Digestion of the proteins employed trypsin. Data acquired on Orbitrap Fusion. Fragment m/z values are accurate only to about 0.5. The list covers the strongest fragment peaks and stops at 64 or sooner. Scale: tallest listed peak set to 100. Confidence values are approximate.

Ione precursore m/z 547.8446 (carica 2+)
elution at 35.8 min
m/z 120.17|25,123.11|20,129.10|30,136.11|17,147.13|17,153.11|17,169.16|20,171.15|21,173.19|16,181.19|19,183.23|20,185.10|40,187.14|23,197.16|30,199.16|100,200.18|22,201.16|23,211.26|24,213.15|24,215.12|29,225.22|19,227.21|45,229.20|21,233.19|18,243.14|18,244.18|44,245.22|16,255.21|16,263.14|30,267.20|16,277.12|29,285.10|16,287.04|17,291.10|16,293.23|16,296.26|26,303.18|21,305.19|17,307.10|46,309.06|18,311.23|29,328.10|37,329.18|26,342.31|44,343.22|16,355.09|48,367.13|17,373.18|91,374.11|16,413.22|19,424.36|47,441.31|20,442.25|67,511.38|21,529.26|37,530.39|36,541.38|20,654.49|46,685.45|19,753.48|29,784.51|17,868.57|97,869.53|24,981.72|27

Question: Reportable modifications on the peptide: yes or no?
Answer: Nope.

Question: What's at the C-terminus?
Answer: Lysine [K].

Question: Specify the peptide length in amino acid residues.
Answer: It contains 10 residues.

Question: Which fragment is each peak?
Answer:
  129.10 y1-H2O
  147.13 y1
  199.16 a2
  227.21 b2
  244.18 y2
  328.10 y6++
  342.31 b3
  441.31 b4
  442.25 y4
  541.38 y5
  654.49 y6
  753.48 y7
  868.57 y8
  869.53 y8 M+1
  981.72 y9

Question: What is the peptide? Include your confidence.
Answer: ILDVLVPTPK
Probability: 99%

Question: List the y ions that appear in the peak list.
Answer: y1, y2, y4, y5, y6, y7, y8 and y9.

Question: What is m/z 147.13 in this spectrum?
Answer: Peak at m/z 147.13, assigned y1: the last residue (K), charge 1+.